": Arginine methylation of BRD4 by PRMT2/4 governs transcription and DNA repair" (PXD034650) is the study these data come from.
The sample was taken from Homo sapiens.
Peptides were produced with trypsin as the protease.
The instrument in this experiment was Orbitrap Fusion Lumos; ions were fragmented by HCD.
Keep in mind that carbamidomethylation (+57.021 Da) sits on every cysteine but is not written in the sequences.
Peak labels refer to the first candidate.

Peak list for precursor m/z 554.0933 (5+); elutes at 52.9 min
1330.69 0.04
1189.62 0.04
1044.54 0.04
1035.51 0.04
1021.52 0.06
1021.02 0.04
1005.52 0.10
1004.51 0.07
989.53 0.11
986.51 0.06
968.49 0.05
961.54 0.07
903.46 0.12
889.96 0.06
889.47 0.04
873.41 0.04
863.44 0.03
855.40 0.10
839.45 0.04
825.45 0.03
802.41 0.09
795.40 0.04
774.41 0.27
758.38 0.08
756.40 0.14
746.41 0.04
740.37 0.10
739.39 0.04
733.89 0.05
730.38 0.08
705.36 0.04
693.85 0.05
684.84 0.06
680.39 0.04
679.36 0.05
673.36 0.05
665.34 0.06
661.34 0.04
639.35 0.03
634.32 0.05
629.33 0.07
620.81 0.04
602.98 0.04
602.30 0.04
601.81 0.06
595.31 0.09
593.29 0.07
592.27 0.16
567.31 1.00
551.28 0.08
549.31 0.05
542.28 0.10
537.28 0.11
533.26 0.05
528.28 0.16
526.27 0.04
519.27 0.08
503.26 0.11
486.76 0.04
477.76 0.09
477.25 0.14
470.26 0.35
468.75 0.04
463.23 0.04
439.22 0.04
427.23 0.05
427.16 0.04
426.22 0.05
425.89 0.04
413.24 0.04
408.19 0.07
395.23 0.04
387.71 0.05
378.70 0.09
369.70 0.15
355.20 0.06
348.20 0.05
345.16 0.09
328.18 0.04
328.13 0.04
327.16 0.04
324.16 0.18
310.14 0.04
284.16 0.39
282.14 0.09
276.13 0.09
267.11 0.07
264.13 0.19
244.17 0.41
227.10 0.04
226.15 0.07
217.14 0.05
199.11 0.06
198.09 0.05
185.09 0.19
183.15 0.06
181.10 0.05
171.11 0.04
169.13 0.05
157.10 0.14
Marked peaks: 244.17 (y2), 470.26 (y4), 567.31 (y5), 284.16 (y5^2+), 961.54 (y9), 673.36 (b6), 774.41 (b7), 387.71 (b7^2+), 486.76 (b9^2+), 551.28 (b10^2+), 665.34 (b12^2+), 903.46 (b16^2+), 226.15 (y2-H2O), 355.20 (y3-H2O), 549.31 (y5-H2O), 537.28 (y10-NH3^2+), 756.40 (b7-H2O), 378.70 (b7-H2O^2+), 427.23 (b8-H2O^2+), 477.76 (b9-H2O^2+), 1035.51 (b19-NH3^2+), 746.41 (a7), 157.10 (PS-CO internal), 171.11 (TP-CO internal), 181.10 (TP-H2O internal), 185.09 (PS internal), 199.11 (TP internal), 227.10 (EP internal), 264.13 (PPS-H2O internal), 267.11 (HE internal), 282.14 (PPS internal), 324.16 (EPP internal), 348.20 (PIH internal), 395.23 (PPSL internal), 463.23 (DPIH internal), 477.25 (PIHE internal)
Leading candidate: RKADTTTPTT(fo)IDPIHEPPSLPPEPK
Estimated probability: 30%
Runners-up: none of these - 70%
Neutral mass: 2765.430 Da